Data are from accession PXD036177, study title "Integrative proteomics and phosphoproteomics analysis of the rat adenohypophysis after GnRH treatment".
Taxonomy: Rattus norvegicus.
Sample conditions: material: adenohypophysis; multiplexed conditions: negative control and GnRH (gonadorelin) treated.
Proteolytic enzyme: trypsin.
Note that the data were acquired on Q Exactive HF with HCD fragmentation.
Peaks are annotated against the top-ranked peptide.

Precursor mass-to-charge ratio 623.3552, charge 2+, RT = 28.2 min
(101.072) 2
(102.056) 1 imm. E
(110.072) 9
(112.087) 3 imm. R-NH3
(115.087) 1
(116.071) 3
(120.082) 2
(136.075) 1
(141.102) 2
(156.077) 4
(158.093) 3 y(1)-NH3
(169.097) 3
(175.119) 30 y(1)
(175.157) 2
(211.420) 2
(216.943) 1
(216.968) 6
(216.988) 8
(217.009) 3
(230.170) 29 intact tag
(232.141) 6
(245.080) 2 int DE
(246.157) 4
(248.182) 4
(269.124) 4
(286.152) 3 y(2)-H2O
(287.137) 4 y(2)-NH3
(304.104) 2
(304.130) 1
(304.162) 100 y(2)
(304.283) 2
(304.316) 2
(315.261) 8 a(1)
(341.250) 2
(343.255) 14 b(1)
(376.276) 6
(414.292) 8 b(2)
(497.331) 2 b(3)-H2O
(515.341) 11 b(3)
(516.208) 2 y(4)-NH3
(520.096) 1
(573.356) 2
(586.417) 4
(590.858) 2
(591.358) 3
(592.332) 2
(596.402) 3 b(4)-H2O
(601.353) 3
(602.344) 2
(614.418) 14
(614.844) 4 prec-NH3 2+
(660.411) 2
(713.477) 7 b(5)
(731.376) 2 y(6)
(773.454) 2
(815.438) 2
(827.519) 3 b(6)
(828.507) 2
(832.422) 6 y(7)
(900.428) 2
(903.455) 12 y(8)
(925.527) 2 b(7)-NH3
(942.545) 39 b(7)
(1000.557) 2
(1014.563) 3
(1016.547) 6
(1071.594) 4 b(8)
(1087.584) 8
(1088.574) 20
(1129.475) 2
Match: (tmt)-LATVVNDER
Reliability: 0.99
Elemental formula: C50[13C]4H93N14[15N]O18; Theoretical neutral mass: 1244.6928 Da; Mass error: +2.5 ppm; Intensity explained: 65%; Bonds covered: 7 of 8; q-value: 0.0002; Protein: Pre-mRNA-splicing factor SYF1 (Xab2, Q99PK0); Protein's organism: Rattus norvegicus; Observed mass: 1244.696 Da